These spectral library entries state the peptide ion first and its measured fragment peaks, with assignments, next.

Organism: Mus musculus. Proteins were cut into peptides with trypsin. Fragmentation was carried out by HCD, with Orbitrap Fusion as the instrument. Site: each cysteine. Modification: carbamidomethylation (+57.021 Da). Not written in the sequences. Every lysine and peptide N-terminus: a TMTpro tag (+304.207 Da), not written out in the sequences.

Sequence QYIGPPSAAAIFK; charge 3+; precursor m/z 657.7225
120.0811 7 imm(F)
136.0761 6 imm(Y)
149.5521 7
149.5627 16
149.5731 10
149.5824 6
157.1340 6
173.4991 5
175.1194 7
230.1709 9
233.1804 4
264.1351 11
305.2158 10 tag ion
321.1570 13
335.1724 12
353.1833 6 int(PPSA)
383.7255 16
388.2897 7
392.1933 6
418.2995 6
424.2202 8 int(PPSAA)
432.2524 14
433.2744 15 b1
434.2576 4
451.3216 61 y1
480.7788 9
482.3484 6
495.2576 5 int(PPSAAA)
508.3431 24
515.2892 13
517.8668 25
550.8085 15
564.4066 9
568.3419 5 a2
595.3347 4
596.3389 25 b2
597.3893 5
598.3902 68 y2
621.4269 9
623.9075 12
644.3953 10
681.4266 8 a3
708.4182 5
709.4217 56 b3
711.4745 21 y3
722.9388 6
734.4265 4
757.4801 10
765.4405 9
766.4435 100 b4
768.4442 20
768.9443 26
782.5112 11 y4
896.4905 5
1034.7223 4
1047.5801 5 b7
1108.6802 5 y8
1118.6226 4 b8
1151.6359 5
1152.6350 7
1157.6531 6
1158.6602 6
1189.6517 7 b9
1260.6824 6
Certainty: very high, 99%

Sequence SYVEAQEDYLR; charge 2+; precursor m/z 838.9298
136.0758 23 imm(Y)
138.0551 8
158.0923 10 y1-NH3
173.4976 82
173.5068 6
175.1190 51 y1
200.1035 6 int(AQ)
224.4318 6
227.8293 6
230.1707 20
232.1766 9
271.1768 11 y2-NH3
288.2045 6 y2
305.2145 22 tag ion
323.2267 11
327.1643 8
392.2476 31 b1
412.7319 7
434.2405 12 y3-NH3
444.1716 8 int(AQED)
451.2669 100 y3
451.3222 16
476.3312 10
476.3826 8
476.4194 9
501.2302 7
510.8562 8
555.3109 24 b2
557.8130 9
566.2942 23 y4
575.3467 9
581.3710 7
596.6221 8
649.0129 7
654.3795 30 b3
709.6246 6
739.4349 11
742.3665 7
783.4215 39 b4
826.4573 7
854.4580 22 b5
894.4320 45 y7
911.8328 8
982.5222 14 b6
1023.4788 10 y8
1111.5543 9 b7
1122.5436 20 y9
1226.5858 33 b8
1285.6047 23 y10
1372.6309 20 b9-NH3
1429.6803 8
1444.6779 9
1447.6775 15
1498.6913 11
1502.7037 9
1504.7058 20
1514.7129 18
1515.7094 73
1516.7073 98
1519.7201 51
1520.7238 65
1521.7285 97
1544.7111 10
1578.2496 8
Certainty: very high, 99%

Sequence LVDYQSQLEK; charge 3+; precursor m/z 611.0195
101.0710 11 imm(Q)
105.0661 2
110.0714 6
120.0811 4
136.0758 52 imm(Y)
149.5365 3
149.5461 6
149.5553 8
149.5656 14
149.5764 6
149.5862 4
149.5949 3
159.0917 4
181.0975 3
197.1288 5
198.0874 6 int(QS-H2O)
199.0715 4
216.0980 8 int(QS)
230.1704 10
233.1810 4
251.1027 7
281.6807 4 y2-H2O++
292.1293 5 int(YQ)
305.2153 13 tag ion
325.7014 4
388.2892 5
390.3054 6 a1
402.2517 3 y4-H2O++
417.2971 4
418.2993 23 b1
425.8047 3
426.3046 3
450.3159 3
451.3213 43 y1
482.8484 2
496.7721 6
505.7772 3
517.3684 21 b2
550.3891 2
562.3546 9 y2-H2O
564.4075 3
579.3644 2
580.3645 42 y2
584.3149 3
631.3931 9
632.3954 100 b3
693.4481 25 y3
767.4648 6 a4
794.4600 5
795.4595 30 b4
804.4808 5 y4-NH3
812.4881 3
821.5042 3 y4
835.5276 5
837.0371 3
837.5435 4
866.5048 6
895.5126 2
908.5364 7 y5
923.5174 16 b5
992.5411 5 b6-H2O
1010.5469 3 b6
1138.6100 2 b7
1589.1804 3
Certainty: very high, 99%